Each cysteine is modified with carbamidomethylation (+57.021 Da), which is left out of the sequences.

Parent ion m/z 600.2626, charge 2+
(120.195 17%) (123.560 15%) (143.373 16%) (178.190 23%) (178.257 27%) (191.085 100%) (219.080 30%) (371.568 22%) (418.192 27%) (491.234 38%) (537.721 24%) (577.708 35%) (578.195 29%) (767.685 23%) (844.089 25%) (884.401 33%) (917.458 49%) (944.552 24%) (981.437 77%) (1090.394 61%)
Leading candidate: M[Oxidation]APPM[Oxidation]EHVQQ
Certainty: tentative
Neutral mass: 1198.511 Da
Assigned peaks: 191.085 is a2+ | 219.080 is b2+ | 491.234 is y8++ | 884.401 is y7+ | 981.437 is y8+

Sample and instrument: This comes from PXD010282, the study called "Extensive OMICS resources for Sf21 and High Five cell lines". Species in the dataset: Spodoptera frugiperda and Trichoplusia ni. Recorded for this sample: strain: High Five; material: cells; extract: tryptic peptides, high pH reversed-phase prefractionated; method: MaxQuant Andromeda peak list, HCD FTMS. Digestion of the proteins employed trypsin. Where isotope peaks gave a fragment's charge, it was converted to its singly charged m/z.